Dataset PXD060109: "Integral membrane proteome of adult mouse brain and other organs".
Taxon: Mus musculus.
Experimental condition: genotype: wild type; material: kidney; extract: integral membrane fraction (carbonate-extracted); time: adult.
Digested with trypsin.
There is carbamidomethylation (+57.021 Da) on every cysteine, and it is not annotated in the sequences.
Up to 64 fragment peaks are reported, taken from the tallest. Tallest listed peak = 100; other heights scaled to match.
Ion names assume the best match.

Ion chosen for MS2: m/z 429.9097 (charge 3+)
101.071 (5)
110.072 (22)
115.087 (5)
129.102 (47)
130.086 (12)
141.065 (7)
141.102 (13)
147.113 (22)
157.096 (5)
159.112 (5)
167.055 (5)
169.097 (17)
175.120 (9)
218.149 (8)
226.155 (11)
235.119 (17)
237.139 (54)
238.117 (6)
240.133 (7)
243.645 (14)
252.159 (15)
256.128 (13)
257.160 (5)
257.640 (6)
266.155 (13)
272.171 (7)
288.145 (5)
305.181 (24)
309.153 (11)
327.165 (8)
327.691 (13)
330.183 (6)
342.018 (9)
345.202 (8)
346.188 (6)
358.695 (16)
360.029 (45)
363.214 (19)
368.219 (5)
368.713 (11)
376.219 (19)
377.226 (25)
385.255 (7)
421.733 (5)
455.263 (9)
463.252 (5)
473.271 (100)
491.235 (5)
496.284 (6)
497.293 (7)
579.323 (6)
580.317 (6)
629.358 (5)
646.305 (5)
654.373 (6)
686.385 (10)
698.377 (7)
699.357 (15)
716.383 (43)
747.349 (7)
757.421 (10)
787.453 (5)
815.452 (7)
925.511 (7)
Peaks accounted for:
mz,ion
147.113,y1 +K
218.149,y2 +A
305.181,y3 +S
376.219,y4 +A
473.271,y5 +P
237.139,y5++
629.358,y7 +GV
686.385,y8 +G
757.421,y9 +A
925.511,y11 +PA
580.317,y13++ +PH
226.155,b2 +KP
363.214,b3 +H
266.155,b5++ +PA
330.183,b7++ +AG
716.383,b8 +G
358.695,b8++
815.452,b9 +V
129.102,y1-H2O
130.086,y1-NH3
455.263,y5-H2O
345.202,b3-H2O
346.188,b3-NH3
257.640,b5-NH3++
698.377,b8-H2O
699.357,b8-NH3
787.453,a9
141.102,internal PA-CO
157.096,internal GV
169.097,internal PA
235.119,internal PH
238.117,internal PAS-H2O
240.133,internal PAA
256.128,internal PAS
327.165,internal PASA
110.072,imm(H)
ID: KPHPAAGGVPASAK
Estimated probability: 0.99
Alternatives: nothing close
Mods: none; Chemical formula: C57H94N18O16; Monoisotopic mass: 1286.7095 Da; Mass error: -1.7 ppm; Explained intensity: 70%; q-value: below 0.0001; From protein: Alpha-2B adrenergic receptor (Adra2b, P30545); Residues: 225-238; Species: Mus musculus; Observed mass: 1286.707 Da